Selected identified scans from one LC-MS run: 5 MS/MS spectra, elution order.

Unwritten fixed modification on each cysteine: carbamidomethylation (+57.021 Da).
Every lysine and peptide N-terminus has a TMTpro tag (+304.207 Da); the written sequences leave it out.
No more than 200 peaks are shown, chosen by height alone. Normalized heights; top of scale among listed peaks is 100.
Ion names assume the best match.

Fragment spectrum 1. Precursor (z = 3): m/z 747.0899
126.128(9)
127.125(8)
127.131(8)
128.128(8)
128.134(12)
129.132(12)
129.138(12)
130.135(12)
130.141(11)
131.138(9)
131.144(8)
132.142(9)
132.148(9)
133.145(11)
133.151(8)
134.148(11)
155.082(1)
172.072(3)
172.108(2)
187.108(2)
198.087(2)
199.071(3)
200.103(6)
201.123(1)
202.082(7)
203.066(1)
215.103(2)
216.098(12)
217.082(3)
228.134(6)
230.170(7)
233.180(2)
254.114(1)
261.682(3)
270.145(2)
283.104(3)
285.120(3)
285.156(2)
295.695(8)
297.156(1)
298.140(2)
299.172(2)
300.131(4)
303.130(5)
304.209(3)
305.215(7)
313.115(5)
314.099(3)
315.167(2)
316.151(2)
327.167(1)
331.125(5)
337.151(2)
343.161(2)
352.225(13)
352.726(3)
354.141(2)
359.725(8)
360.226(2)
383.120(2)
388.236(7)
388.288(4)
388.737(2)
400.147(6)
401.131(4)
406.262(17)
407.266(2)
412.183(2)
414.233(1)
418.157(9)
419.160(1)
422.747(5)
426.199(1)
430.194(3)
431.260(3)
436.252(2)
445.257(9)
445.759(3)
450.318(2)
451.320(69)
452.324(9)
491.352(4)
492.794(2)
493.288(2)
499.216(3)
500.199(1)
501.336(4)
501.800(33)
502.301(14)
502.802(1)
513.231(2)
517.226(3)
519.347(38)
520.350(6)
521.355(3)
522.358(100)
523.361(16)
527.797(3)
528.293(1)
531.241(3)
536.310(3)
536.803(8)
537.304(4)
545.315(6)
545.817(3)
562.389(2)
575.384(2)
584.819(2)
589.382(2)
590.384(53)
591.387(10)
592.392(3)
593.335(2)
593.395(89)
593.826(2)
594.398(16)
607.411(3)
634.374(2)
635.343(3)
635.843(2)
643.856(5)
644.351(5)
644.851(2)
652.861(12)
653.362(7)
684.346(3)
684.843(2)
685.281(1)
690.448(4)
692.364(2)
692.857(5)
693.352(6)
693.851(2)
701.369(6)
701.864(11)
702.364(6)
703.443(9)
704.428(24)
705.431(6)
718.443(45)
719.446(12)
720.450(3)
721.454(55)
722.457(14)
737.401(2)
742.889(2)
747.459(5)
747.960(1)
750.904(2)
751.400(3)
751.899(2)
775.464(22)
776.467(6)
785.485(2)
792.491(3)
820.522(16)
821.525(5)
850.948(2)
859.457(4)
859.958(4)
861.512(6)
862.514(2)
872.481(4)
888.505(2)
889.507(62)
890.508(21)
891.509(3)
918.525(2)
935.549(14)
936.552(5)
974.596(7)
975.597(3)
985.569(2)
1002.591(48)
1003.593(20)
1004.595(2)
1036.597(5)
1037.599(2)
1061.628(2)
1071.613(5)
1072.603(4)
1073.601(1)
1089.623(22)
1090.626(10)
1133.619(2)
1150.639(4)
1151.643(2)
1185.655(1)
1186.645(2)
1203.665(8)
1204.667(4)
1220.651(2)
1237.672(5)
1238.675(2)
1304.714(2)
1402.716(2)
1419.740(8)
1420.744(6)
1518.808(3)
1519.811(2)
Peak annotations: y1 (451.320); y2 (522.358); y2^2+ (261.682); y3 (593.395); y4 (721.454); y5 (820.522); y6 (935.549); y7 (1036.597); y8 (1150.639); y9 (1237.672); b1 (406.262); b2 (519.347); b3 (590.384); b4 (718.443); b5 (775.464); b6 (889.507); b7 (1002.591); b8 (1089.623); b9 (1203.665); b10 (1304.714); b11 (1419.740); b12 (1518.808); y3-18 (575.384); y4-18 (703.443); y4-17 (704.428); y6-17 (918.525); y8-17 (1133.619); y9-17 (1220.651); b2-18 (501.336); b6-17 (872.481); b7-17 (985.569); b8-18 (1071.613); b8-17 (1072.603); b9-18 (1185.655); b9-17 (1186.645); b11-17 (1402.716); a2 (491.352); a3 (562.389); a4 (690.448); a6 (861.512); a7 (974.596); a8 (1061.628); internal GN (172.072); internal AQ-28 (172.108); internal DV-28 (187.108); internal NT-18 (198.087); internal TD-18 (199.071); internal AQ (200.103); internal LS (201.123); internal SN (202.082); internal DV (215.103); internal NT (216.098); internal TD (217.082); internal NL (228.134); internal SNT-18 (285.120); internal GNL (285.156); internal NLS-18 (297.156); internal TDV-18 (298.140); internal VQA (299.172); internal QGN (300.131); internal SNT (303.130); internal NTD-18 (313.115); internal NLS (315.167); internal TDV (316.151); internal NTD (331.125); internal DVQ (343.161); internal SNTD (418.157); internal NTDV (430.194); tag ion (305.215); reporter ion (126.128); reporter ion (127.125); reporter ion (127.131); reporter ion (128.128); reporter ion (128.134); reporter ion (129.132); reporter ion (129.138); reporter ion (130.135); reporter ion (130.141); reporter ion (131.138); reporter ion (131.144); reporter ion (132.142); reporter ion (132.148); reporter ion (133.145); reporter ion (133.151); reporter ion (134.148); b1 iso1 (407.266); internal SNTD iso1 (419.160); y1 iso1 (452.324); b2 iso1 (520.350); b2 iso2 (521.355); y2 iso1 (523.361); b3 iso1 (591.387); b3 iso2 (592.392); y3 iso1 (594.398); y4-17 iso1 (705.431); b4 iso1 (719.446); b4 iso2 (720.450); y4 iso1 (722.457); b5 iso1 (776.467); y5 iso1 (821.525); a6 iso1 (862.514); b6 iso1 (890.508); b6 iso2 (891.509); y6 iso1 (936.552); a7 iso1 (975.597); b7 iso1 (1003.593); b7 iso2 (1004.595); y7 iso1 (1037.599); b8-17 iso1 (1073.601); b8 iso1 (1090.626); y8 iso1 (1151.643); b9 iso1 (1204.667); y9 iso1 (1238.675); b11 iso1 (1420.744); b12 iso1 (1519.811)
Match: TIAQGNLSNTDVQAAK, firm, 99%
Mods: only the fixed ones | Precursor error: +0.6 ppm | Share of listed intensity explained: 79% | Cleavages seen: 15 of 15

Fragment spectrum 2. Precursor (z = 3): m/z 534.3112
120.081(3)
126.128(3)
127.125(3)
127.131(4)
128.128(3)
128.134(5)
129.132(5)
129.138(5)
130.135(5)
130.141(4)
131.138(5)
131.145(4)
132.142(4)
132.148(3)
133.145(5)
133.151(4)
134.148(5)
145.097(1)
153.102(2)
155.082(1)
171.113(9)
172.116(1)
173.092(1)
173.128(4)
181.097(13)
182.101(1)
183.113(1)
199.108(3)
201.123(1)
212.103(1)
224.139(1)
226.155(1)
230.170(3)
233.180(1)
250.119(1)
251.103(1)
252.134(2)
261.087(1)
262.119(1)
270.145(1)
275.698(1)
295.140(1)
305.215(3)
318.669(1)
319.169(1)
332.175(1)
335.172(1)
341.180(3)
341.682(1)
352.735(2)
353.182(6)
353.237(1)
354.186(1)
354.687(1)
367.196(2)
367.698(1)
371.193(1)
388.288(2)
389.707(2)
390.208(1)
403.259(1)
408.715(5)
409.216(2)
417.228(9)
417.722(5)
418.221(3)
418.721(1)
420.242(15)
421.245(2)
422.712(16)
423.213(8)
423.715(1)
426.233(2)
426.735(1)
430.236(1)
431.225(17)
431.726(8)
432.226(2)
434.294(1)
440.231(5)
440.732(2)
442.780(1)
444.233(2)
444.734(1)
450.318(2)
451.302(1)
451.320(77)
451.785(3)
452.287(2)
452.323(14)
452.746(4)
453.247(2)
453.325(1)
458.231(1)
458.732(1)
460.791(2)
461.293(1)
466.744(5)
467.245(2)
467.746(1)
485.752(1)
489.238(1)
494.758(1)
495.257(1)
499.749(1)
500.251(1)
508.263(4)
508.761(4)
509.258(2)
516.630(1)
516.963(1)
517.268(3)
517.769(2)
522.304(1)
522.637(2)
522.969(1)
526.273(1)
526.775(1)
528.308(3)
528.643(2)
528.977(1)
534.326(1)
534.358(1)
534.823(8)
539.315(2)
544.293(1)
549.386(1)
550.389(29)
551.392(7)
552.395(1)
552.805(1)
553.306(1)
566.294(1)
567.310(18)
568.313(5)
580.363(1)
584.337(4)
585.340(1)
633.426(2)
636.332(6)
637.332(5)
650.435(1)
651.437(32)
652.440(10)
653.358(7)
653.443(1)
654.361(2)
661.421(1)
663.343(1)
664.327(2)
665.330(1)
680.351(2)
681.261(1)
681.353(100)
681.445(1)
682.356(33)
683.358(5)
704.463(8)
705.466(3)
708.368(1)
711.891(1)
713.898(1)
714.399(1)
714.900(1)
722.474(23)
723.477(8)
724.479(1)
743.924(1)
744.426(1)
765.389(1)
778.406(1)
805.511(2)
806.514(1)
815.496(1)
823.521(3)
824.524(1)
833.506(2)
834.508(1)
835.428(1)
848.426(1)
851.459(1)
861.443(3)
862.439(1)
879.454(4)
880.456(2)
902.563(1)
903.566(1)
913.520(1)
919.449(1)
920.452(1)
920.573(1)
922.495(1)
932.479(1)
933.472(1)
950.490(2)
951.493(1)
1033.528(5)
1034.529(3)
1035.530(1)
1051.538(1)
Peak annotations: y1 (451.320); y2 (550.389); y2^2+ (275.698); y3 (651.437); y4 (722.474); y5 (823.521); y6 (920.573); y6^2+ (460.791); b1 (420.242); b2 (567.310); b3 (681.353); b4 (778.406); b5 (879.454); b6 (950.490); b7 (1051.538); y1-17 (434.294); y3-18 (633.426); y4-18 (704.463); y4-18^2+ (352.735); y5-18 (805.511); y5-18^2+ (403.259); y6-18 (902.563); y6-18^2+ (451.785); b3-18 (663.343); b3-17 (664.327); b5-18 (861.443); b6-18 (932.479); b7-18 (1033.528); a2 (539.315); a3 (653.358); a5 (851.459); a6 (922.495); parent-18^3+ (528.308); internal TA-28 (145.097); internal TA-18 (155.082); internal PT-28 (171.113); internal TA (173.092); internal TV-28 (173.128); internal PT-18 (181.097); internal TV-18 (183.113); internal PT (199.108); internal TV (201.123); internal NP (212.103); internal PTA-18 (252.134); internal FN (262.119); internal PTA (270.145); internal PTAT (371.193); immonium F (120.081); tag ion (305.215); reporter ion (126.128); reporter ion (127.125); reporter ion (127.131); reporter ion (128.128); reporter ion (128.134); reporter ion (129.132); reporter ion (129.138); reporter ion (130.135); reporter ion (130.141); reporter ion (131.138); reporter ion (131.145); reporter ion (132.142); reporter ion (132.148); reporter ion (133.145); reporter ion (133.151); reporter ion (134.148); internal PT-28 iso1 (172.116); internal PT-18 iso1 (182.101); y4-18^2+ iso1 (353.237); b1 iso1 (421.245); y6-18^2+ iso1 (452.287); y1 iso1 (452.323); y1 iso2 (453.325); y6^2+ iso1 (461.293); parent-18^3+ iso1 (528.643); parent-18^3+ iso2 (528.977); y2 iso1 (551.392); y2 iso2 (552.395); b2 iso1 (568.313); y3 iso1 (652.440); y3 iso2 (653.443); a3 iso1 (654.361); b3-17 iso1 (665.330); b3 iso1 (682.356); b3 iso2 (683.358); y4-18 iso1 (705.466); y4 iso1 (723.477); y4 iso2 (724.479); y5-18 iso1 (806.514); y5 iso1 (824.524); b5-18 iso1 (862.439); b5 iso1 (880.456); y6-18 iso1 (903.566); b6 iso1 (951.493); b7-18 iso1 (1034.529); b7-18 iso2 (1035.530)
Match: DFNPTATVK, firm, 99%
Mods: only the fixed ones | Precursor error: +0.0 ppm | Share of listed intensity explained: 72% | Cleavages seen: 8 of 8

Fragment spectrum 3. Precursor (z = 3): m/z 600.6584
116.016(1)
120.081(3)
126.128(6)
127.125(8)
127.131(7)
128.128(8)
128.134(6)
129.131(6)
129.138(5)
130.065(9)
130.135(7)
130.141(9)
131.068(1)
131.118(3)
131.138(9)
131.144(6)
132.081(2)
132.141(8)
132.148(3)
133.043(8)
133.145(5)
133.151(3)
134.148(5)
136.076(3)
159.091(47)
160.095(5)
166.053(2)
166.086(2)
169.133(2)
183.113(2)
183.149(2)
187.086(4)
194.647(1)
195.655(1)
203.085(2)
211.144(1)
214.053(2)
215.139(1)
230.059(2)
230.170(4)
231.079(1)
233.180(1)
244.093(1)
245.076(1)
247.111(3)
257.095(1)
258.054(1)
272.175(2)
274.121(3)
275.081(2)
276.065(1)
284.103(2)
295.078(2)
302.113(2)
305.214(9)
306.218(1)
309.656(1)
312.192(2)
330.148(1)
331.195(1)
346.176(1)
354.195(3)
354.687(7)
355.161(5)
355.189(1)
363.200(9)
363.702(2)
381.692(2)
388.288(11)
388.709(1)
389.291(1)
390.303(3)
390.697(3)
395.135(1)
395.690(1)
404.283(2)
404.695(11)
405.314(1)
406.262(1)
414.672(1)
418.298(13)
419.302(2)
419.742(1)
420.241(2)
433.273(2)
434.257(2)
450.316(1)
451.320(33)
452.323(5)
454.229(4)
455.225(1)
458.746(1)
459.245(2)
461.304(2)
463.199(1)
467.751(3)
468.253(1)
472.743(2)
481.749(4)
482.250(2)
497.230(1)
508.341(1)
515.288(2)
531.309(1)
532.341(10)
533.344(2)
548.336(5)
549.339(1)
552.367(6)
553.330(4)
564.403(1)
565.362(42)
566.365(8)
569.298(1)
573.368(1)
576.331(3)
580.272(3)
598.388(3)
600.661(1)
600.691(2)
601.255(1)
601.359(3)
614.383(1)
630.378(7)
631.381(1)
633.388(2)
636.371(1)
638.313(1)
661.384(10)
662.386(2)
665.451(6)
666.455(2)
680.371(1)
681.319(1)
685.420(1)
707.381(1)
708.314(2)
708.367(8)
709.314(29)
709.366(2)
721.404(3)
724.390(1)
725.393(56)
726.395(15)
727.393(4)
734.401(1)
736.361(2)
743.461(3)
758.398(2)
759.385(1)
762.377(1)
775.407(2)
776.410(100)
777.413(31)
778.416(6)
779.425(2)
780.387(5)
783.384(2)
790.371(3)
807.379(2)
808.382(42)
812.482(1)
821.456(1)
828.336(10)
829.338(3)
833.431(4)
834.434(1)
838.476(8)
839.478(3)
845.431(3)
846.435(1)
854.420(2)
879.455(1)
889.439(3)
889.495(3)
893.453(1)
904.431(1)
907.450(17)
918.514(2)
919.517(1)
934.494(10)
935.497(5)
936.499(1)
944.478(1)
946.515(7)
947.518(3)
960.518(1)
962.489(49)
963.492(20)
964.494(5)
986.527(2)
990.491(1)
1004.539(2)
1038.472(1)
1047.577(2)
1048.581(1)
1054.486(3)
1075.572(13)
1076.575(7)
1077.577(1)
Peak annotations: y1 (451.320); y2 (565.362); y3 (725.393); y3^2+ (363.200); y4 (838.476); y4^2+ (419.742); b1 (418.298); b2 (532.341); b3 (661.384); b4 (776.410); b5 (962.489); b6 (1075.572); y2-17 (548.336); y3-18 (707.381); y3-17 (708.367); y3-17^2+ (354.687); y4-17 (821.456); b4-18 (758.398); b4-17 (759.385); b5-18 (944.478); a1 (390.303); a3 (633.388); a5 (934.494); a6 (1047.577); parent^3+ (600.661); internal NE (244.093); internal ED (245.076); internal LC (274.121); internal CN (275.081); internal DW (302.113); immonium C(cam) (133.043); immonium W (159.091); tag ion (305.214); reporter ion (126.128); reporter ion (127.125); reporter ion (127.131); reporter ion (128.128); reporter ion (128.134); reporter ion (129.131); reporter ion (129.138); reporter ion (130.135); reporter ion (130.141); reporter ion (131.138); reporter ion (131.144); reporter ion (132.141); reporter ion (132.148); reporter ion (133.145); reporter ion (133.151); reporter ion (134.148); immonium W iso1 (160.095); tag ion iso1 (306.218); y3-17^2+ iso1 (355.189); y3^2+ iso1 (363.702); b1 iso1 (419.302); y1 iso1 (452.323); b2 iso1 (533.344); y2-17 iso1 (549.339); y2 iso1 (566.365); b3 iso1 (662.386); y3-17 iso1 (709.366); y3 iso1 (726.395); y3 iso2 (727.393); b4 iso1 (777.413); b4 iso2 (778.416); b4 iso3 (779.425); y4 iso1 (839.478); a5 iso1 (935.497); a5 iso2 (936.499); b5 iso1 (963.492); b5 iso2 (964.494); a6 iso1 (1048.581); b6 iso1 (1076.575); b6 iso2 (1077.577)
Match: INEDWLCNK, firm, 99%
Mods: only the fixed ones | Precursor error: +0.0 ppm | Share of listed intensity explained: 65% | Cleavages seen: 8 of 8

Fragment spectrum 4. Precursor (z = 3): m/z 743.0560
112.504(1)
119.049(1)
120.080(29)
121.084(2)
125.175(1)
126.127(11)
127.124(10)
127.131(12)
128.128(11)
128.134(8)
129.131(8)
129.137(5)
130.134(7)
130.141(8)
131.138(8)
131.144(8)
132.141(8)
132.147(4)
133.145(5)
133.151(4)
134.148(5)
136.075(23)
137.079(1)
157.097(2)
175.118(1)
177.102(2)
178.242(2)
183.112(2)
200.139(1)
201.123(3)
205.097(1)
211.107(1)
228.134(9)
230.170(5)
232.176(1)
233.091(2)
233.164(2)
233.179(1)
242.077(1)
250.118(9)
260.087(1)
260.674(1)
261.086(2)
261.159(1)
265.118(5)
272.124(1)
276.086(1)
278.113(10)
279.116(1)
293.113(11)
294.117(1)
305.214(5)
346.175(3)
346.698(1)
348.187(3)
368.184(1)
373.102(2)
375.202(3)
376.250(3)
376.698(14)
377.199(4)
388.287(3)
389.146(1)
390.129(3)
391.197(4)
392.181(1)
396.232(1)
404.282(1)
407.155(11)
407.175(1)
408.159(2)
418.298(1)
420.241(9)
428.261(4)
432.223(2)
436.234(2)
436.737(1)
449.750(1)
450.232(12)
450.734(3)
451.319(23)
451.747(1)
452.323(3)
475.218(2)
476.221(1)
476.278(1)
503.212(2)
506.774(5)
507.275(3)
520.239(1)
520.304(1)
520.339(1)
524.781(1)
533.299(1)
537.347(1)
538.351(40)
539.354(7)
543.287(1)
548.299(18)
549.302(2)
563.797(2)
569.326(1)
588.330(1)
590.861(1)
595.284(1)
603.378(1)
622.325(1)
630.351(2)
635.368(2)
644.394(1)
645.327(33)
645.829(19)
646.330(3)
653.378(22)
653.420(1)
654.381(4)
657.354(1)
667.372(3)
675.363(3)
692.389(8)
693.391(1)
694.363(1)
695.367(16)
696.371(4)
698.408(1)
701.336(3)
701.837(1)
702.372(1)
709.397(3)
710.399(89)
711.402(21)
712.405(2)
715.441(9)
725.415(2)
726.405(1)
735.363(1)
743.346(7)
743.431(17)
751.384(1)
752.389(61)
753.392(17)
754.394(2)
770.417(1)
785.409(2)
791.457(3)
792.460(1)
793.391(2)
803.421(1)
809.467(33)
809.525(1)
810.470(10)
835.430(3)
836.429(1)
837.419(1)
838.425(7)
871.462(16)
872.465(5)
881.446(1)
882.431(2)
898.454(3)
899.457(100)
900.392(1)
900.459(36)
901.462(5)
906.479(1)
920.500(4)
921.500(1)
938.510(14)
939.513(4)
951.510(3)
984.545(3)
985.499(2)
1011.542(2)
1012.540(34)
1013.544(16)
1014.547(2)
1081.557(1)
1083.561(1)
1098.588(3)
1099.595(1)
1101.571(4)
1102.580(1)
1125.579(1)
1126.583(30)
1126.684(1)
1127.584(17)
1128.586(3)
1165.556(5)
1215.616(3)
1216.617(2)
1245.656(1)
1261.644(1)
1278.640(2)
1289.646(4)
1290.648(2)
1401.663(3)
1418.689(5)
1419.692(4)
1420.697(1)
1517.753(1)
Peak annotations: y1 (451.319); y2 (538.351); y3 (653.378); y4 (710.399); y5 (809.467); y6 (938.510); y7 (1101.571); y8 (1215.616); b1 (420.241); b2 (548.299); b3 (695.367); b4 (752.389); b5 (899.457); b6 (1012.540); b7 (1126.583); b8 (1289.646); b9 (1418.689); b10 (1517.753); y2-18 (520.339); y2-18^2+ (260.674); y3-18 (635.368); y4-18 (692.389); y4-18^2+ (346.698); y5-18 (791.457); y5-18^2+ (396.232); y6-18 (920.500); y7-18 (1083.561); b4-17 (735.363); b5-18 (881.446); b5-17 (882.431); b9-17 (1401.663); a2 (520.304); a3 (667.372); a5 (871.462); a6 (984.545); a7 (1098.588); a8 (1261.644); internal VG (157.097); internal FG-28 (177.102); internal IN-28 (200.139); internal FG (205.097); internal IN (228.134); internal FI-28 (233.164); internal GDS-18 (242.077); internal NY-28 (250.118); internal GDS (260.087); internal FI (261.159); internal YE-28 (265.118); internal VGD (272.124); internal NY (278.113); internal YE (293.113); internal FIN (375.202); internal NYE-18 (389.146); internal INY (391.197); internal YEV (392.181); internal NYE (407.155); internal GFIN (432.223); internal INYE (520.239); immonium F (120.080); immonium Y (136.075); tag ion (305.214); reporter ion (126.127); reporter ion (127.124); reporter ion (127.131); reporter ion (128.128); reporter ion (128.134); reporter ion (129.131); reporter ion (129.137); reporter ion (130.134); reporter ion (130.141); reporter ion (131.138); reporter ion (131.144); reporter ion (132.141); reporter ion (132.147); reporter ion (133.145); reporter ion (133.151); reporter ion (134.148); immonium F iso1 (121.084); immonium Y iso1 (137.079); internal NY iso1 (279.116); internal YE iso1 (294.117); internal NYE iso1 (408.159); y1 iso1 (452.323); y2 iso1 (539.354); b2 iso1 (549.302); y3 iso1 (654.381); y4-18 iso1 (693.391); b3 iso1 (696.371); y4 iso1 (711.402); y4 iso2 (712.405); b4 iso1 (753.392); b4 iso2 (754.394); y5-18 iso1 (792.460); y5 iso1 (810.470); a5 iso1 (872.465); b5 iso1 (900.459); b5 iso2 (901.462); y6-18 iso1 (921.500); y6 iso1 (939.513); b6 iso1 (1013.544); b6 iso2 (1014.547); a7 iso1 (1099.595); y7 iso1 (1102.580); b7 iso1 (1127.584); b7 iso2 (1128.586); y8 iso1 (1216.617); b8 iso1 (1290.648); b9 iso1 (1419.692); b9 iso2 (1420.697)
Match: DQFGFINYEVGDSK, firm, 99%
Mods: only the fixed ones | Precursor error: +0.3 ppm | Share of listed intensity explained: 79% | Cleavages seen: 13 of 13

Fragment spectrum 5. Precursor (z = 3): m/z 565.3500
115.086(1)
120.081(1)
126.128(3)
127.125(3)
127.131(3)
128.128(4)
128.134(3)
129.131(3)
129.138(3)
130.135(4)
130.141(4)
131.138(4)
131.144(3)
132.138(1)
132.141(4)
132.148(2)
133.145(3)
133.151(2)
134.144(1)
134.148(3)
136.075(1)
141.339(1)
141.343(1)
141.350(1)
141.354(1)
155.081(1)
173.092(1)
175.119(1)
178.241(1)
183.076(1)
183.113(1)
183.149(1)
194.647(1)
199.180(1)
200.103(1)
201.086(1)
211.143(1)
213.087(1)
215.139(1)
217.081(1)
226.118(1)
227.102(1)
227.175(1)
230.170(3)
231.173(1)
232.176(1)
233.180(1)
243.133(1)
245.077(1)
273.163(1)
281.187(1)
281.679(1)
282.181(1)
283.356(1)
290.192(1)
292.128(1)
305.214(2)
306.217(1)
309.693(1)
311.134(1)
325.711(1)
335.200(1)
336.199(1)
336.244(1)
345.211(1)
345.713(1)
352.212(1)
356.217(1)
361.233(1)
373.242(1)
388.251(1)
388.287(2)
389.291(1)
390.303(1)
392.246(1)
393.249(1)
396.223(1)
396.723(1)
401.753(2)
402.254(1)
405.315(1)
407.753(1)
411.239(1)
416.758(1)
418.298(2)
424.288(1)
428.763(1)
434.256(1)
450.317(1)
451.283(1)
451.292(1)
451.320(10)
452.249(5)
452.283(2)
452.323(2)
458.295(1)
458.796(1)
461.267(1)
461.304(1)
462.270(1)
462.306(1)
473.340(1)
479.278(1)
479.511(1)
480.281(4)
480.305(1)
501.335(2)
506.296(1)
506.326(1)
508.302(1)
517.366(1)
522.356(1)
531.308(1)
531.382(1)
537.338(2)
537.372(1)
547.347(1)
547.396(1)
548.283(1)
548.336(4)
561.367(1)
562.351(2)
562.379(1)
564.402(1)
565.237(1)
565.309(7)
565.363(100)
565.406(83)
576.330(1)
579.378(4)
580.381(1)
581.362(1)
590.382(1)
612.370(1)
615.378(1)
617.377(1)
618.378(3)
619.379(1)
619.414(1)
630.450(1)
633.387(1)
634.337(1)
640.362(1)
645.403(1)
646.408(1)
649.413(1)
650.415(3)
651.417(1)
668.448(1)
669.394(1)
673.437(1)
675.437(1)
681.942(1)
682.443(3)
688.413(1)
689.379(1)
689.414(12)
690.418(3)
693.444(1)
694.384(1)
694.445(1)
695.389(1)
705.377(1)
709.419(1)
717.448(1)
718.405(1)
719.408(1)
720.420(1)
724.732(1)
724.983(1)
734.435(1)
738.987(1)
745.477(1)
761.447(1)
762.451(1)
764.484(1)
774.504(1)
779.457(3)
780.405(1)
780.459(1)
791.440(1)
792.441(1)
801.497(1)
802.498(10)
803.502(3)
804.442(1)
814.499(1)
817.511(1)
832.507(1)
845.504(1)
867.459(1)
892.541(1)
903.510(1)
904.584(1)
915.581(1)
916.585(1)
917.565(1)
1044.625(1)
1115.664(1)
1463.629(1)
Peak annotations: y1 (451.320); y2 (579.378); y2^2+ (290.192); y3 (650.415); y3^2+ (325.711); y4 (779.457); y5 (892.541); b1 (434.256); b3 (618.378); b4 (689.414); b5 (802.498); b6 (915.581); b7 (1044.625); b8 (1115.664); y2-18 (561.367); y2-17 (562.351); y2-17^2+ (281.679); y3-17 (633.387); y4-18 (761.447); a3 (590.382); a5 (774.504); internal EA-28 (173.092); internal EA-18 (183.076); internal LL-28 (199.180); internal AQ (200.103); internal EA (201.086); internal LE-28 (215.139); internal LL (227.175); internal LE (243.133); internal LLE (356.217); tag ion (305.214); reporter ion (126.128); reporter ion (127.125); reporter ion (127.131); reporter ion (128.128); reporter ion (128.134); reporter ion (129.131); reporter ion (129.138); reporter ion (130.135); reporter ion (130.141); reporter ion (131.138); reporter ion (131.144); reporter ion (132.138); reporter ion (132.141); reporter ion (132.148); reporter ion (133.145); reporter ion (133.151); reporter ion (134.144); reporter ion (134.148); y2-17^2+ iso1 (282.181); tag ion iso1 (306.217); y1 iso1 (452.323); y2 iso1 (580.381); b3 iso1 (619.379); y3 iso1 (651.417); b4 iso1 (690.418); y4-18 iso1 (762.451); y4 iso1 (780.459); b5 iso1 (803.502); b6 iso1 (916.585)
Match: ELAALLEAQK, firm, 99%
Mods: only the fixed ones | Precursor error: +0.6 ppm | Share of listed intensity explained: 32% | Cleavages seen: 8 of 9
Probably co-isolated: LVLDSVKLEA, 3+, precursor 565.69. Ions: b2 (517.366); b3 (630.450); b4 (745.477); y4 (764.484); b5 (832.507)

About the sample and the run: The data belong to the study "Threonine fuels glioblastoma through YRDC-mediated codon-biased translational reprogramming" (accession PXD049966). The sample material stems from Homo sapiens. The peptides result from digestion with trypsin. The peptide ions were fragmented by HCD; the mass spectrometer was Orbitrap Fusion Lumos.